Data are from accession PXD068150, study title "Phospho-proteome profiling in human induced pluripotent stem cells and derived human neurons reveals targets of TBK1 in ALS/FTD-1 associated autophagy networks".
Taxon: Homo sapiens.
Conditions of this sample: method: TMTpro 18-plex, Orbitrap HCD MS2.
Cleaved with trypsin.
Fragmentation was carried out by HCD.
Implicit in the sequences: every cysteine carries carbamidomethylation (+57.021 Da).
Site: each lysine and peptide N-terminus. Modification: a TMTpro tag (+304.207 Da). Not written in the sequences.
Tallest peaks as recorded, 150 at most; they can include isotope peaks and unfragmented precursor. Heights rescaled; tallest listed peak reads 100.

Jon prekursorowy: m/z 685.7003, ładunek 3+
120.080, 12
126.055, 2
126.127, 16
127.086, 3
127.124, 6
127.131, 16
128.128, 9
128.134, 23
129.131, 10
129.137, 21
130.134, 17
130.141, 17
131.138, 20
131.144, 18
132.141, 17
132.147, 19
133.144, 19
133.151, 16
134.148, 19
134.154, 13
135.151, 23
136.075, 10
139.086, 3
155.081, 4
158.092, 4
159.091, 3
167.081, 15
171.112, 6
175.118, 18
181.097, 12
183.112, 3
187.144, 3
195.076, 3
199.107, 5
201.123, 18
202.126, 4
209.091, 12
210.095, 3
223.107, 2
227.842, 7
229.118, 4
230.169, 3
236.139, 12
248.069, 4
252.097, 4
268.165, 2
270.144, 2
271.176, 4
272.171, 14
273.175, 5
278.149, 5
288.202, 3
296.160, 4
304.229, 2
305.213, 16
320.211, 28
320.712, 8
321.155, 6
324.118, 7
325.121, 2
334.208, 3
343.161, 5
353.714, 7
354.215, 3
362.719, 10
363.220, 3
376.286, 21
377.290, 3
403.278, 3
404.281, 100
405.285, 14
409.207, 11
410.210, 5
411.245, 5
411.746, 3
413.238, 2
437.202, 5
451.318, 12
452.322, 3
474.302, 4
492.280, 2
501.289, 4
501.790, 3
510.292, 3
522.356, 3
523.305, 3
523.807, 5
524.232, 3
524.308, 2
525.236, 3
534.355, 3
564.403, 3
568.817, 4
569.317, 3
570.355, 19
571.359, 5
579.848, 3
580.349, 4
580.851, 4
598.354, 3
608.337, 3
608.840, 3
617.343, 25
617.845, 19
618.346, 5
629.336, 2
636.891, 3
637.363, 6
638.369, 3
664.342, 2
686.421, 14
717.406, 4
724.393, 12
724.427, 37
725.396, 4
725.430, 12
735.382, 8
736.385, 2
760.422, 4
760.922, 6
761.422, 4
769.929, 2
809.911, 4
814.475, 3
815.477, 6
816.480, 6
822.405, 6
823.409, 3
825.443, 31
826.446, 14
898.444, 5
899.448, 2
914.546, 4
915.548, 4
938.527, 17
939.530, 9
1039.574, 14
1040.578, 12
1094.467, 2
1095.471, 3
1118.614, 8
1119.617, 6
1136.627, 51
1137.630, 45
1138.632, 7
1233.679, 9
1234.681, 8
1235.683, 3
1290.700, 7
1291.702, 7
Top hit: VPS(ph)PGPPTLTSYSVLR (0.99)
Calculated monoisotopic mass: 2054.0774 Da | Precursor error: +0.8 ppm | Share of listed intensity explained: 70% | Bond coverage: 12 of 15 | Order not fixed by the main ion series: P2-P4, S13-V14
Matched peaks: 175.118 y1; 288.202 y2; 474.302 y4; 637.363 y5; 724.393 y6; 825.443 y7; 938.527 y8; 1039.574 y9; 1136.627 y10; 568.817 y10++; 1233.679 y11; 617.343 y11++; 1290.700 y12; 404.281 b1; 822.405 b5; 158.092 y1-NH3; 271.176 y2-NH3; 1118.614 y10-H2O; 608.337 y11-H2O++; 570.355 b3-H3PO4; 724.427 b5-H3PO4; 376.286 a1; 127.086 internal-PG-CO; 155.081 internal-PG; 171.112 internal-PT-CO; 181.097 internal-PT-H2O; 199.107 internal-PT; 278.149 internal-PPT-H2O; 296.160 internal-PPT; 413.238 internal-PTLT; 437.202 internal-SYSV; 510.292 internal-PPTLT; 136.075 immonium Y; 305.213 whole tag; 126.127 tag reporter; 127.124 tag reporter; 127.131 tag reporter; 128.128 tag reporter; 128.134 tag reporter; 129.131 tag reporter; 129.137 tag reporter; 130.134 tag reporter; 130.141 tag reporter; 131.138 tag reporter; 131.144 tag reporter; 132.141 tag reporter; 132.147 tag reporter; 133.144 tag reporter; 133.151 tag reporter; 134.148 tag reporter; 134.154 tag reporter; 135.151 tag reporter; 377.290 a1 iso1; 405.285 b1 iso1; 569.317 y10++ iso1; 571.359 b3-H3PO4 iso1; 608.840 y11-H2O++ iso1; 617.845 y11++ iso1; 618.346 y11++ iso2; 638.369 y5 iso1; 725.396 y6 iso1; 725.430 b5-H3PO4 iso1; 823.409 b5 iso1; 826.446 y7 iso1; 939.530 y8 iso1; 1040.578 y9 iso1; 1119.617 y10-H2O iso1; 1137.630 y10 iso1; 1138.632 y10 iso2; 1234.681 y11 iso1; 1235.683 y11 iso2; 1291.702 y12 iso1